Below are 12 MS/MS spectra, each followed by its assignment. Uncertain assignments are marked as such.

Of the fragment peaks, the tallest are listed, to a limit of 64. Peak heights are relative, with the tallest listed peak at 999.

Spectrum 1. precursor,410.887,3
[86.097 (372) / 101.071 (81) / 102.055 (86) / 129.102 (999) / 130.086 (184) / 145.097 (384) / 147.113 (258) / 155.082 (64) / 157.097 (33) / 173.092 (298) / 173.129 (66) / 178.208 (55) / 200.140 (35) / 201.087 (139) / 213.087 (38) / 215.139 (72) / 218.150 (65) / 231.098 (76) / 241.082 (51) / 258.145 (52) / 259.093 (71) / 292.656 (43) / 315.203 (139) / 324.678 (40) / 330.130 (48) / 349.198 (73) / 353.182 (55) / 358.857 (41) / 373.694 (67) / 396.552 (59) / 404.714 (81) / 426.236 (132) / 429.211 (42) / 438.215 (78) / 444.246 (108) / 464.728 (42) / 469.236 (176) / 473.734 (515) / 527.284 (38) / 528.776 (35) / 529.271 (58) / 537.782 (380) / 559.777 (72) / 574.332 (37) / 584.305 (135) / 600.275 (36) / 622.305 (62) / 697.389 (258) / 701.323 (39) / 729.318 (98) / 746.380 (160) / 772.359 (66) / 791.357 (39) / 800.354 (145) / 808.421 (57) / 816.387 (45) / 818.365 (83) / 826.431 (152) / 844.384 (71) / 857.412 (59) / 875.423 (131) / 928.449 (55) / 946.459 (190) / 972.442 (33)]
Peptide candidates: {"(ac)-IKAEGDREAAK isolated at M+1": 0.99}
Marked peaks: y1 147.113; y2 218.150; y3(2+) 145.097; y5 574.332; y7 746.380; y7(2+) 373.694; y8 875.423; y8(2+) 438.215; y9 946.459; y9(2+) 473.734; y10(2+) 537.782; y10(3+) 358.857; y1-18 129.102; y1-17 130.086; y2-18 200.140; y8-18 857.412; y8-18(2+) 429.211; y9-18 928.449; y9-18(2+) 464.728; y10-18(2+) 528.776; y10-17(2+) 529.271; internal-AE-28 173.092; internal-AE 201.087; Imm-L/I 86.097; Imm-E 102.055

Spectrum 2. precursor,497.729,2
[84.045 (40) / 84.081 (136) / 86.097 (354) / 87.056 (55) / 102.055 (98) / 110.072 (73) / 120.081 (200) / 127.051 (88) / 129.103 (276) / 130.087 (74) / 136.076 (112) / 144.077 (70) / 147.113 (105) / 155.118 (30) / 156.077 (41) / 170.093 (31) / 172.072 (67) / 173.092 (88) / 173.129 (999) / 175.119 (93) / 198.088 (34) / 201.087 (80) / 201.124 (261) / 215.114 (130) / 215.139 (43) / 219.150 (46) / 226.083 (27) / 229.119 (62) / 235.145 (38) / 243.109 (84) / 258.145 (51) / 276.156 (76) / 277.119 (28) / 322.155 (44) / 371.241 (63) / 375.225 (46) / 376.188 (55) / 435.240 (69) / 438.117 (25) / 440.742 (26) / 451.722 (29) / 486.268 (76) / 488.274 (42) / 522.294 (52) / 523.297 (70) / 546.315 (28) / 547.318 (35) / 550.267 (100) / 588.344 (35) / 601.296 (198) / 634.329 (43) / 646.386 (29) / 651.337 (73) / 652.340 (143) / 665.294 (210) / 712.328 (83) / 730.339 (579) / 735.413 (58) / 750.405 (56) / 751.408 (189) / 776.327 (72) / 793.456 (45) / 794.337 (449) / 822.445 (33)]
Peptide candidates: {"SLEDDLM(ox)R": 0.99}
Marked peaks: y1 175.119; y2 322.155; y3 435.240; y4 550.267; y5 665.294; y6 794.337; b2 201.124; y3-64 371.241; y4-64 486.268; y5-64 601.296; y6-64 730.339; y6-18 776.327; a2 173.129; Imm-E-18 84.045; Imm-L/I 86.097; Imm-E 102.055

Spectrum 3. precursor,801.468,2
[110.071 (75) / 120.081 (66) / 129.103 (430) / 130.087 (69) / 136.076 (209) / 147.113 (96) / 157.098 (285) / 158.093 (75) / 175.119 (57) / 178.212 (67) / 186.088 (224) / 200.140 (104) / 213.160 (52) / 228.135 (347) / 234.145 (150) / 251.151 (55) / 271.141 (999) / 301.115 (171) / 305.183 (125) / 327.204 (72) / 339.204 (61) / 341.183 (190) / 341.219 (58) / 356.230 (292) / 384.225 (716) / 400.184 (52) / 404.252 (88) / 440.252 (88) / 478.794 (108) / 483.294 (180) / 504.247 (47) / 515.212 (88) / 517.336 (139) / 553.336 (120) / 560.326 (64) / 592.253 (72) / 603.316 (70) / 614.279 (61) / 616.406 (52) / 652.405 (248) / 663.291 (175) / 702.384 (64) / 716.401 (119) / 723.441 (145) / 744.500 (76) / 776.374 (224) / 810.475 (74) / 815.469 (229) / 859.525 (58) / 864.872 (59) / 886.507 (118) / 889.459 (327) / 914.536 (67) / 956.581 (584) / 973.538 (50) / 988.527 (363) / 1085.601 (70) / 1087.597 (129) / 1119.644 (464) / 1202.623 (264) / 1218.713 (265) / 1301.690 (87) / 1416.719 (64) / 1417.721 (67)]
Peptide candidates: {"(ac)-LN(deam)IVYPDKVLVASK": 0.90}
Marked peaks: y1 147.113; y2 234.145; y3 305.183; y4 404.252; y5 517.336; y6 616.406; y7 744.500; y8 859.525; y9 956.581; y9(2+) 478.794; y10 1119.644; y10(2+) 560.326; y11 1218.713; b9 1085.601; y1-18 129.103; y1-17 130.087; internal-PDK 341.183; internal-PDKV 440.252; internal-YPDK 504.247; internal-PDKVL 553.336; internal-PDKVLV 652.405; Imm-Y 136.076

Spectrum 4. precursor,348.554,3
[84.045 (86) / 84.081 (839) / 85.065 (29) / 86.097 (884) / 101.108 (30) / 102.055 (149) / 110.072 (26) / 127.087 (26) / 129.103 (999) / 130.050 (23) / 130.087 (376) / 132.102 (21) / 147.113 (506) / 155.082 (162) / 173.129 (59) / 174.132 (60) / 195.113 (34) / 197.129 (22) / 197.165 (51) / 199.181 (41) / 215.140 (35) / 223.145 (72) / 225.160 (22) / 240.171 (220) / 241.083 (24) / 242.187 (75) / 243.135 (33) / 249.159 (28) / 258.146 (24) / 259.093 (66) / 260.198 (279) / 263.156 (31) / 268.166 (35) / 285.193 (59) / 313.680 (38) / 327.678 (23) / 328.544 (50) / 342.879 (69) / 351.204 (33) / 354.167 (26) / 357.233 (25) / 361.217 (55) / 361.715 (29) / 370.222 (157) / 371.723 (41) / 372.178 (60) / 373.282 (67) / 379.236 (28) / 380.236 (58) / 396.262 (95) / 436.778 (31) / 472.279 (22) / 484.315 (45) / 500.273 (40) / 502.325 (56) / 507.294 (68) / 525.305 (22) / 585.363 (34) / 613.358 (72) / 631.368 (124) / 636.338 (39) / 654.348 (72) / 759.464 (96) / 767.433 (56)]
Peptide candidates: no reliable match

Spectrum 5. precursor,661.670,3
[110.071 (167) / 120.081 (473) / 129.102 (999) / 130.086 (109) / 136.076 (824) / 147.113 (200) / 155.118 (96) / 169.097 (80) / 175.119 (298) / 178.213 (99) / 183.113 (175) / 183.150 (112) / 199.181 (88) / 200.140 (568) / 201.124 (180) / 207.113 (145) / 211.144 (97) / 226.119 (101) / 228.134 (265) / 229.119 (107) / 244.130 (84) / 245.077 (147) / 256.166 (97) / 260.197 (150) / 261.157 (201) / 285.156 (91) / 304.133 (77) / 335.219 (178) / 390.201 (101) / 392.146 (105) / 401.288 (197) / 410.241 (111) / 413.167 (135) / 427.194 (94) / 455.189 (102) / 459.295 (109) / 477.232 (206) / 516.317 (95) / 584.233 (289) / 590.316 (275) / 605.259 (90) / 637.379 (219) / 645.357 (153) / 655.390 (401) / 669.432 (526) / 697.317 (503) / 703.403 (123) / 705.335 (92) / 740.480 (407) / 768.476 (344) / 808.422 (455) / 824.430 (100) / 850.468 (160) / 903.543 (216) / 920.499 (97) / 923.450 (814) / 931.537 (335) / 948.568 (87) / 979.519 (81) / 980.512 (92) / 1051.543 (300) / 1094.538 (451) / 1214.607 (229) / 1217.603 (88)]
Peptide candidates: no peptide assigned

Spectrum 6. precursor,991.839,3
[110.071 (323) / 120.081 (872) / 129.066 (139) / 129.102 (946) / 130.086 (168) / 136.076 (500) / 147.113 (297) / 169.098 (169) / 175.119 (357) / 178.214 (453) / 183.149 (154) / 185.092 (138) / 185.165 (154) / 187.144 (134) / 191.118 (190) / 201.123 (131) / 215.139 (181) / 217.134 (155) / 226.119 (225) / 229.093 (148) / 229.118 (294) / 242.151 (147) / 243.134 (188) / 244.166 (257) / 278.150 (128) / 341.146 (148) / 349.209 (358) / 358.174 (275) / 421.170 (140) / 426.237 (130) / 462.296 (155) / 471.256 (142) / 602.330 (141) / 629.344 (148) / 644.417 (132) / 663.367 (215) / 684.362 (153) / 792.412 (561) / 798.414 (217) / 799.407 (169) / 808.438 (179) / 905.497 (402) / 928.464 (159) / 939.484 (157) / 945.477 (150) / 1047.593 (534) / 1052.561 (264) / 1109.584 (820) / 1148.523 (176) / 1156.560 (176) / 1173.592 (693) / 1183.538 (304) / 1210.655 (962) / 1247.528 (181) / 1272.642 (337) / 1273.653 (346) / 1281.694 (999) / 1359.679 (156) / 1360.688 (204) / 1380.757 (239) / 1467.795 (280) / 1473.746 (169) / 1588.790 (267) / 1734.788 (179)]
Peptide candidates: {"NKDIVNNFIDIVNNSYGFIENSITTK isolated at M+1": 0.70, "NKDIVNNFIDIVN(deam)NSYGFIENSITTK": 0.10, "anything else": 0.20}
The 1 Da shift has two readings: isotope or deamidation.
Marked peaks under the best match: y1 147.113; y3 349.209; y4 462.296; y6 663.367; y7 792.412; y8 905.497; y9 1052.561; y10 1109.584; y11 1272.642; y12 1359.679; y13 1473.746; b3 358.174; b4 471.256; b6 684.362; b7 798.414; b8 945.477; b10 1173.592; y1-18 129.102; y1-17 130.086; b2-17 226.119; b3-17 341.146; b8-17 928.464; b10-17 1156.560; internal-IT-28 187.144; internal-SI 201.123; internal-IT 215.139; internal-NN 229.093; internal-DI 229.118; internal-IE 243.134; Imm-F 120.081; Imm-Y 136.076; b7 iso1 799.407; y11 iso1 1273.653; y12 iso1 1360.688

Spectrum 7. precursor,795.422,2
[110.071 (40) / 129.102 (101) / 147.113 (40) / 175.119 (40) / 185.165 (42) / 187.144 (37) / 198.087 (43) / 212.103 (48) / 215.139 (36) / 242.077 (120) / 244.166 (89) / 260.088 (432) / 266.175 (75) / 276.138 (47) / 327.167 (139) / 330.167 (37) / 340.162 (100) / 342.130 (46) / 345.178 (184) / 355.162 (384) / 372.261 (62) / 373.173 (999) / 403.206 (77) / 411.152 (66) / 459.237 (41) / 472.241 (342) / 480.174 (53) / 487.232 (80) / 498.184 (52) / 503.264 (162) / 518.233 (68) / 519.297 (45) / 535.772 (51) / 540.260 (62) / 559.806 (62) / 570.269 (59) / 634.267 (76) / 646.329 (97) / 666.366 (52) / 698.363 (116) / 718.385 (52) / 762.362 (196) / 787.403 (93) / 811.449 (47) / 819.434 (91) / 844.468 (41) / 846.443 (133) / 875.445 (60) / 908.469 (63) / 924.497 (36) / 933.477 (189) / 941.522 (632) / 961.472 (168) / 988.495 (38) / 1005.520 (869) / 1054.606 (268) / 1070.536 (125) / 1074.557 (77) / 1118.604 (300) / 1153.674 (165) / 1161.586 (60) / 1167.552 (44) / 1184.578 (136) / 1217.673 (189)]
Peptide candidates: {"(ac)-DTIVLPNQFM(ox)KPK isolated at M+1": 0.99}
Marked peaks: y1 147.113; y2 244.166; y3 372.261; y4 519.297; y5 666.366; y7 908.469; y8 1005.520; y8(2+) 503.264; y9 1118.604; y9(2+) 559.806; y10 1217.673; y1-18 129.102; y7-64 844.468; y8-64 941.522; y8-17 988.495; y9-64 1054.606; y10-64 1153.674; internal-PNQ 340.162; internal-PNQF 487.232; internal-PNQFM(ox) 634.267; internal-PNQFM(ox)K 762.362

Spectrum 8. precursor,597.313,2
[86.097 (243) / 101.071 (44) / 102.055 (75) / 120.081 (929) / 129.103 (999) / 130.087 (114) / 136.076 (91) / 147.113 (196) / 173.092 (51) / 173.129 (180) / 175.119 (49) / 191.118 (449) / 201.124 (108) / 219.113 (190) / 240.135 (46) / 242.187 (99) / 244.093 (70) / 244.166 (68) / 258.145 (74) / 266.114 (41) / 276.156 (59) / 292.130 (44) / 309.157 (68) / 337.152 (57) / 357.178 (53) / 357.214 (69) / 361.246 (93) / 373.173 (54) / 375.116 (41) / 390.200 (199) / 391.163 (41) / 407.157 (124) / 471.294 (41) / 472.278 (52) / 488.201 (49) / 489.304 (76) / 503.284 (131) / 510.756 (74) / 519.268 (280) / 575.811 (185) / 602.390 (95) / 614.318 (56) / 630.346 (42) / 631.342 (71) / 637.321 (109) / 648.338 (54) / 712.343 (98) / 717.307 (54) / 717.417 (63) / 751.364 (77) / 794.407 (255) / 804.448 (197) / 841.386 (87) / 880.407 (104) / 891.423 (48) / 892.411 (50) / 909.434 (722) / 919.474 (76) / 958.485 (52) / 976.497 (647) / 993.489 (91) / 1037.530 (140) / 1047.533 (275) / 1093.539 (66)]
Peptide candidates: {"(ac)-LKDYQINEK isolated at M+1": 0.90}
Marked peaks: y1 147.113; y2 276.156; y3 390.200; y4 503.284; y5 631.342; y6 794.407; y7 909.434; y8 1037.530; y8(2+) 519.268; y1-18 129.103; y1-17 130.087; y2-18 258.145; y3-17 373.173; y5-17 614.318; y7-18 891.423; y7-17 892.411; y8-17(2+) 510.756; internal-INE 357.178; internal-DYQ 407.157; Imm-L/I 86.097; Imm-Q 101.071; Imm-E 102.055; Imm-Y 136.076

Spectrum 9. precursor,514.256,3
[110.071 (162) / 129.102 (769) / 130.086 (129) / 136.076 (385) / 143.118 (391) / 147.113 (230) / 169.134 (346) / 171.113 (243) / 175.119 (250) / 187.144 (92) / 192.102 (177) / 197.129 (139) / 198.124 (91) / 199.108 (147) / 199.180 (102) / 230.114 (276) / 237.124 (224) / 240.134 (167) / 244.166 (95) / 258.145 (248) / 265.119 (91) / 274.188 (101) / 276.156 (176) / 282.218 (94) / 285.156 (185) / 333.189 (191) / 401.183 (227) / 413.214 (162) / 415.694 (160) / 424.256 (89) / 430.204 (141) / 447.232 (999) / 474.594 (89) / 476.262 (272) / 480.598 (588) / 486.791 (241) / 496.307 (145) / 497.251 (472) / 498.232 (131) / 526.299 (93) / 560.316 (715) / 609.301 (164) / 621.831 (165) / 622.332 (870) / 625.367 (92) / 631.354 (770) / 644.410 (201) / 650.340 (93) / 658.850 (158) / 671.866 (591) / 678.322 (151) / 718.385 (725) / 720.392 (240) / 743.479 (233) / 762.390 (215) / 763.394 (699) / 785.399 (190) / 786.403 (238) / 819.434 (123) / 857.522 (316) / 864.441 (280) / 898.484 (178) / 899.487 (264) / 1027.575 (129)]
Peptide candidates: no peptide assigned

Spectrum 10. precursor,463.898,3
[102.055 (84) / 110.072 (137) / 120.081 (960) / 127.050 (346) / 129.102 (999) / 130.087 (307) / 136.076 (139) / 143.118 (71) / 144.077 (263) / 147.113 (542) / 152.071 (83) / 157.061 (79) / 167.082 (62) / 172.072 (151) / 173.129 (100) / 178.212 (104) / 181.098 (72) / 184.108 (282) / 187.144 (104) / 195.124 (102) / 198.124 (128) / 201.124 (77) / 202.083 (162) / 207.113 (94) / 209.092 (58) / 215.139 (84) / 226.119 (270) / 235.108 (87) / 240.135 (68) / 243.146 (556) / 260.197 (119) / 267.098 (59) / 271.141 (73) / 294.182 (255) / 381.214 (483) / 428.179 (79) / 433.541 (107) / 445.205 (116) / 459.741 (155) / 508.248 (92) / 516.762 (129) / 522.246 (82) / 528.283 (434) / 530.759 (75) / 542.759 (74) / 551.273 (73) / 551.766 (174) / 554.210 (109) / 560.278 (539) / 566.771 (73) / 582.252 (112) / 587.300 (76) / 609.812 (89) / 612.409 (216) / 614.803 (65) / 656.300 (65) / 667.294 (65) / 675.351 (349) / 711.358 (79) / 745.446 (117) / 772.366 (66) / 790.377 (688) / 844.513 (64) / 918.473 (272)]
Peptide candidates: unknown

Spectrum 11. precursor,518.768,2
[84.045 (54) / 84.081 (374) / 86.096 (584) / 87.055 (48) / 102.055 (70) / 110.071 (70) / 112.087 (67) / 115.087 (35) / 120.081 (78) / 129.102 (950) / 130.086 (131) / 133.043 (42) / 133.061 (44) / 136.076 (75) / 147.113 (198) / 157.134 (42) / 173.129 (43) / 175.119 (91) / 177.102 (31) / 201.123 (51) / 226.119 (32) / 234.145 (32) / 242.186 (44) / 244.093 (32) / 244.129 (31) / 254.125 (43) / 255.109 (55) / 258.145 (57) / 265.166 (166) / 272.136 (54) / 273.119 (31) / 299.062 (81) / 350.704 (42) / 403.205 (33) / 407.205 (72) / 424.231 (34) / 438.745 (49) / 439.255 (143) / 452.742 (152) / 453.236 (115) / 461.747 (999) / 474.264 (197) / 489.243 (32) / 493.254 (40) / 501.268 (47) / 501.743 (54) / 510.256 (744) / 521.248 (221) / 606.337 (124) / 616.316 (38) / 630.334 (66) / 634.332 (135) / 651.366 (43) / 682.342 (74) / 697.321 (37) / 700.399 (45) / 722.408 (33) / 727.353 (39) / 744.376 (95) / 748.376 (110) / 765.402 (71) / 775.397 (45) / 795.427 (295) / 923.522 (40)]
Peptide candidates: unassigned

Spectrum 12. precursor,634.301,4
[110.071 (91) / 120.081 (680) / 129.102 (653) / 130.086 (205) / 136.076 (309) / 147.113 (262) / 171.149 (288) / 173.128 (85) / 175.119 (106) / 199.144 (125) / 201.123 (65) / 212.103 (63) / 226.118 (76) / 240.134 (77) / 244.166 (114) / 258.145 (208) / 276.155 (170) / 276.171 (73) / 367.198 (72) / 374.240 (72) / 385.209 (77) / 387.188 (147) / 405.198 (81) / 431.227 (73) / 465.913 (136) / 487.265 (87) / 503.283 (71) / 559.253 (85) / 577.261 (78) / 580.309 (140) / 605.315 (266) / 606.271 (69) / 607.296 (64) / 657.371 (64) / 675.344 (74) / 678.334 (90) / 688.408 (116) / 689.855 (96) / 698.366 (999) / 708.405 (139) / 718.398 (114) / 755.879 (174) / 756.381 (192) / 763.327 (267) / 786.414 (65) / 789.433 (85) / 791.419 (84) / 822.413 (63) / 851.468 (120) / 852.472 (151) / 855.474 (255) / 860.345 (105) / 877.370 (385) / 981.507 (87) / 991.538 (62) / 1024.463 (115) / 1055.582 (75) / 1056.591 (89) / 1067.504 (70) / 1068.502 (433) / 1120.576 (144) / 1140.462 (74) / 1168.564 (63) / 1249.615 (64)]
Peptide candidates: {"KFGEN(deam)GENFDPSRHEAISIEEK": 0.98}
Marked peaks: y1 147.113; y2 276.155; y3 405.198; y5 605.315; y6 718.398; y7 789.433; y12(2+) 698.366; y12(3+) 465.913; y13(2+) 755.879; b2 276.171; b5 577.261; b7 763.327; b8 877.370; b16(3+) 606.271; y1-18 129.102; y1-17 130.086; y2-18 258.145; y3-18 387.188; y12-17(2+) 689.855; b5-18 559.253; b8-17 860.345; internal-IS-28 173.128; internal-IS 201.123; internal-PSRHE 607.296; internal-PSRHEA 678.334; Imm-H 110.071; Imm-F 120.081; y13(2+) iso1 756.381

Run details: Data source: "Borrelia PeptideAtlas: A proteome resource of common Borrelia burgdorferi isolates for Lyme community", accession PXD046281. The sample material stems from Borreliella burgdorferi.